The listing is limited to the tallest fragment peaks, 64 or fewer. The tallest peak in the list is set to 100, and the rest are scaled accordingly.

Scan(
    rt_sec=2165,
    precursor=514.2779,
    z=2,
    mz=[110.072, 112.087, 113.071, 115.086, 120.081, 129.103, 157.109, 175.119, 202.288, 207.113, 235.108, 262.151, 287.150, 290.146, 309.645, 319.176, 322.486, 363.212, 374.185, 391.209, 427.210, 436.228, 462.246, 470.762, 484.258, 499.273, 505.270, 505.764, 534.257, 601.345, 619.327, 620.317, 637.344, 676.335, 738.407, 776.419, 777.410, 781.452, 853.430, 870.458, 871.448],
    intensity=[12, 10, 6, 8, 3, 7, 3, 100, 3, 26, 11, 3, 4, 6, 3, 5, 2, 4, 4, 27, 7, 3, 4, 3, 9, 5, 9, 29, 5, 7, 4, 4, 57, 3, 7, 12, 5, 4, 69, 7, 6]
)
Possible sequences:
  SFRPLHDR 99%
Formula: C45H70N16O12
Calculated monoisotopic mass: 1026.5359 Da
Precursor error: +5.2 ppm
Intensity explained: 84%
Order taken from the database: P4-L5
Ions assigned: 175.12 (y1) | 853.43 (b7) | 637.34 (y5) | 505.76 (precursor-NH3^2) | 391.21 (b3) | 207.11 (a2) | 110.07 (imm(H)) | 776.42 (y6-NH3) | 235.11 (b2) | 112.09 (imm(R-NH3)) | 505.27 (precursor-H2O^2) | 427.21 (y3) | 738.41 (b6) | 601.35 (b5) | 290.15 (y2) | 319.18 (y5^2) | 620.32 (y5-NH3) | 462.25 (y7-NH3^2) | 619.33 (y5-H2O) | 374.19 (b3-NH3) | 363.21 (a3) | 470.76 (y7^2) | 157.11 (y1-H2O) | 120.08 (imm(F))

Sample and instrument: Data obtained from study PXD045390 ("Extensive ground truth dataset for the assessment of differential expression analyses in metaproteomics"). Digestion of the proteins employed trypsin. Fragmentation: HCD; instrument: Orbitrap Exploris 480.